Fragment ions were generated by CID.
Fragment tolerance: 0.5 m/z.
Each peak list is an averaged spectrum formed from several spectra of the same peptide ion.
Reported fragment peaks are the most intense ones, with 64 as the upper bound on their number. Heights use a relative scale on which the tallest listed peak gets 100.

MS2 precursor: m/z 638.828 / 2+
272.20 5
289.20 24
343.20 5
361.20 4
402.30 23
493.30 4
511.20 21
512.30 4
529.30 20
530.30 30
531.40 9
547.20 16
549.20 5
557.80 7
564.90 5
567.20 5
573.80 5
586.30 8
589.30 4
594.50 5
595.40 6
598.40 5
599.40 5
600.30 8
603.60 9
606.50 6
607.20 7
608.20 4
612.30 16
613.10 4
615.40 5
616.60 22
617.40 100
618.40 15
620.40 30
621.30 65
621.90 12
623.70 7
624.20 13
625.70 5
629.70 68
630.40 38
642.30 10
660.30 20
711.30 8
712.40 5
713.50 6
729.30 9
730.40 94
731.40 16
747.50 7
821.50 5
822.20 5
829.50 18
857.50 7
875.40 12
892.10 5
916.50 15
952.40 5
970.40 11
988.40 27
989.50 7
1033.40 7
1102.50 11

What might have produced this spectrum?
SGSESVLSQLNR 99%

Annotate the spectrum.
y2-NH3 at 272.20, y2 at 289.20, b4-H2O at 343.20, b4 at 361.20, y3 at 402.30, b6-H2O at 529.30, y4 at 530.30, y4 M+1 at 531.40, b6 at 547.20, y11(2+) at 595.40, y5-H2O at 599.40, y5-NH3 at 600.30, y5 at 617.40, y5 M+1 at 618.40, precursor-H2O(2+) at 629.70, b7-H2O at 642.30, b7 at 660.30, b8-H2O at 729.30, y6 at 730.40, y6 M+1 at 731.40, y7 at 829.50, b9-H2O at 857.50, b9 at 875.40, y8 at 916.50, b10-H2O at 970.40, b10 at 988.40, b10 M+1 at 989.50, b11 at 1102.50

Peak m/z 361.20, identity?
The peak at m/z 361.20 belongs to b4, i.e. the first 4 residues (SGSE), charge 1+.